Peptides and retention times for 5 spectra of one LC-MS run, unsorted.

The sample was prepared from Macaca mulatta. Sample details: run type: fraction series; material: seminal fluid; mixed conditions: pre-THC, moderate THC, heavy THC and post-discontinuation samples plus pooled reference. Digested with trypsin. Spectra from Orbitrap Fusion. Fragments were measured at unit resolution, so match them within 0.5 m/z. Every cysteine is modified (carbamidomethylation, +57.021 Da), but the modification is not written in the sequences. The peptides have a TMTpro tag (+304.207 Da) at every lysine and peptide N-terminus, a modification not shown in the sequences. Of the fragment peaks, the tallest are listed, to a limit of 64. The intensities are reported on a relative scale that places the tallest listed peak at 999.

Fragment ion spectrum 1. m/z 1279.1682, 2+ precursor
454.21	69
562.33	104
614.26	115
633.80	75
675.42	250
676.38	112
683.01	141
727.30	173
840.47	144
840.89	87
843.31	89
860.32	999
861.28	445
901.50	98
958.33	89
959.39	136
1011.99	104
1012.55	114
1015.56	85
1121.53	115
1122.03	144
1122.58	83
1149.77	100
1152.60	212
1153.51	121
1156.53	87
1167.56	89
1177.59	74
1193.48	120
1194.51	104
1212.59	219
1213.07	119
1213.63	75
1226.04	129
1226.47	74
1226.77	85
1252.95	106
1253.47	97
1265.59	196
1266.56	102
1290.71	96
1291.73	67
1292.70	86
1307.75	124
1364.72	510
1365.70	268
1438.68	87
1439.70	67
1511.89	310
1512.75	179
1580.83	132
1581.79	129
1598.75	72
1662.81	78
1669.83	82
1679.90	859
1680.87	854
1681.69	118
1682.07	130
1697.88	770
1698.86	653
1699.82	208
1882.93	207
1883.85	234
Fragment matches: y7 860.32; y8 +V 959.39; y10 +FS 1193.48; y11 +V 1292.70; y16 1882.93; b3 +SLG 562.33; b4 +L 675.42; b6 +PE 901.50; b7 +N 1015.56; b8 +H 1152.60; b9 +I 1265.59; b10 +V 1364.72; b10 2+ 683.01; b11 +F 1511.89; b12 +S 1598.75; b13 +V 1697.88; b16 2+ +PID 1011.99; b19 2+ +QCI 1212.59; y7-NH3 843.31; b12-H2O 1580.83; b13-H2O 1679.90; b4 isotope 676.38; y7 isotope 861.28; b8 isotope 1153.51; y10 isotope 1194.51; b9 isotope 1266.56; b10 isotope 1365.70; b11 isotope 1512.75; b13-H2O isotope 1680.87; b13 isotope 1698.86; y16 isotope 1883.85
Call: SLGLPENHIVFSVPIDQCID, probability 0.99
Eluted at 107.1 min

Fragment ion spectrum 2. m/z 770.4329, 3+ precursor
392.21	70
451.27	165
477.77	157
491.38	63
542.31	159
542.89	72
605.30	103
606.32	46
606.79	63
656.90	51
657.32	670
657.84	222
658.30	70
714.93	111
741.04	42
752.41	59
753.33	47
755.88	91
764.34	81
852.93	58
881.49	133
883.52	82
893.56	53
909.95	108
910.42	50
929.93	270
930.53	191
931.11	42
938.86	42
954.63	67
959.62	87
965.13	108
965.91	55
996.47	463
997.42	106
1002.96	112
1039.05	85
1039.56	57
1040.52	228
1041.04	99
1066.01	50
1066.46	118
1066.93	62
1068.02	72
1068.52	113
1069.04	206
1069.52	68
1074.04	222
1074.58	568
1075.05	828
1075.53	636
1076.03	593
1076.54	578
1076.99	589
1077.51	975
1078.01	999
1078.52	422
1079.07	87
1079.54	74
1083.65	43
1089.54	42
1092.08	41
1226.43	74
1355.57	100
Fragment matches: y1 +K 451.27; y2 +K 883.52; y3 +A 954.63; y3 2+ 477.77; y4 +E 1083.65; y4 2+ 542.31; y6 2+ +TE 657.32; y7 2+ +D 714.93; y9 2+ +FE 852.93; y10 2+ +N 909.95; y11 2+ +V 959.62; b1 +S 392.21; b2 +V 491.38; b3 +N 605.30; b4 +F 752.41; b5 +E 881.49; b6 +D 996.47; b8 +TE 1226.43; b9 +E 1355.57; b11 2+ +AK 929.93; b3 isotope 606.32; b6 isotope 997.42
Call: SVNFEDTEEAKK, probability 0.99
Eluted at 57.2 min

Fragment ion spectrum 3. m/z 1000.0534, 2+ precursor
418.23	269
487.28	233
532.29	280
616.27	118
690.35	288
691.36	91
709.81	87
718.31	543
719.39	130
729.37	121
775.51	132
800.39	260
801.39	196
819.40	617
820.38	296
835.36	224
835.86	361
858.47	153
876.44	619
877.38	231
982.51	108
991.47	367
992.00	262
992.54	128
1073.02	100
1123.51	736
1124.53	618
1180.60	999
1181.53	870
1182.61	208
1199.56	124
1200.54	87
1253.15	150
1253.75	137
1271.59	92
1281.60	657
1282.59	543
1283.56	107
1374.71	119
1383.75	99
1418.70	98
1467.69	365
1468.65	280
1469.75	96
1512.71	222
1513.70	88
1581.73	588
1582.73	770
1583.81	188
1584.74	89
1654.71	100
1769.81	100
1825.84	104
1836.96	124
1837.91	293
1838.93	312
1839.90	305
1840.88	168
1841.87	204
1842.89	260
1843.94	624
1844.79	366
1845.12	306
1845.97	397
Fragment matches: y5 487.28; y6 +E 616.27; y7 +I 729.37; y8 +A 800.39; y11 +PPE 1123.51; y12 +G 1180.60; y13 +T 1281.60; y14 +W 1467.69; y15 +N 1581.73; b1 +L 418.23; b2 +N 532.29; b3 +W 718.31; b4 +T 819.40; b5 +G 876.44; b8 +PPE 1199.56; b10 +AI 1383.75; b11 +E 1512.71; b12 +A 1583.81; b13 +A 1654.71; b5-H2O 858.47; a3 690.35; precursor-H2O 2+ 991.47; b3 isotope 719.39; b4 isotope 820.38; b5 isotope 877.38; y11 isotope 1124.53; y12 isotope 1181.53; b8 isotope 1200.54; y13 isotope 1282.59; y14 isotope 1468.65; b11 isotope 1513.70; b12 isotope 1584.74
Call: LNWTGPPEAIEAAVAR, probability 0.99
Eluted at 96.1 min

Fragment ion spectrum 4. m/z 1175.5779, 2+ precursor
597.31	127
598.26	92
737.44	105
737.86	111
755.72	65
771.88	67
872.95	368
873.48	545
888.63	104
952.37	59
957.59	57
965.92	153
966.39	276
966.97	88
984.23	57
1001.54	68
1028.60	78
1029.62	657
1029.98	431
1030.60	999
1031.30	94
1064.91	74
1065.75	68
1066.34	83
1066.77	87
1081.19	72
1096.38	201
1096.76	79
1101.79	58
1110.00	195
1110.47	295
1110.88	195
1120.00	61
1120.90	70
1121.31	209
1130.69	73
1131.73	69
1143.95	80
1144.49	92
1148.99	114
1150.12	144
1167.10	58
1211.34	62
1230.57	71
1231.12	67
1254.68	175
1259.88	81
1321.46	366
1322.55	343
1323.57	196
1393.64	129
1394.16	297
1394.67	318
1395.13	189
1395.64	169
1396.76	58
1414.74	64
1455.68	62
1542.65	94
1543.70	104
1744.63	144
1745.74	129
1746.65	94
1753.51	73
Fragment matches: y8 1096.38; y10 +PQ 1321.46; b2 +YE 597.31; b3 +K 1029.62; b5 +PQ 1254.68; b6 +C 1414.74; b7 +Q 1542.65; b7 2+ 771.88; b9 2+ +SD 872.95; b10 2+ +W 965.92; b11 2+ +Q 1029.98; b12 2+ +C 1110.00; a3 1001.54; y10 isotope 1322.55; b7 isotope 1543.70
Call: YEKPQCQSDWQCL, probability 0.99
Eluted at 74.5 min

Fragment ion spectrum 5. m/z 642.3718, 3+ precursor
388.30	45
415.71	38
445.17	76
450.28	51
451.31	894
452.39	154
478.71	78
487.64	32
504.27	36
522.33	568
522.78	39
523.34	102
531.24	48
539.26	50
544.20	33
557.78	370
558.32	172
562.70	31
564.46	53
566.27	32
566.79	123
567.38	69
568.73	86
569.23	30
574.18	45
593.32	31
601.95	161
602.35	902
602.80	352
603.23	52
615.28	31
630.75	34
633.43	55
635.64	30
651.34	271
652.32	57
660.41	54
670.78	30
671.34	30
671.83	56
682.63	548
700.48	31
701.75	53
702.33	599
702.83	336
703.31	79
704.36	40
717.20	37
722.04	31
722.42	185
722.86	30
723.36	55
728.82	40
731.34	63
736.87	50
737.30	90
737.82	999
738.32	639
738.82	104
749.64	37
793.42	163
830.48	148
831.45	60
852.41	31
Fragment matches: y1 +K 451.31; y2 +A 522.33; y3 +E 651.34; y4 +A 722.42; y5 +A 793.42; b5 660.41; b7 +AV 830.48; b11 2+ 566.79; b12 2+ +A 602.35; b14 2+ +AE 702.33; b15 2+ +A 737.82; b11-H2O 2+ 557.78; y1 isotope 452.39; y3 isotope 652.32; b7 isotope 831.45
Call: AAAAAAVSGSAAAEAK, probability 0.99
Eluted at 57.3 min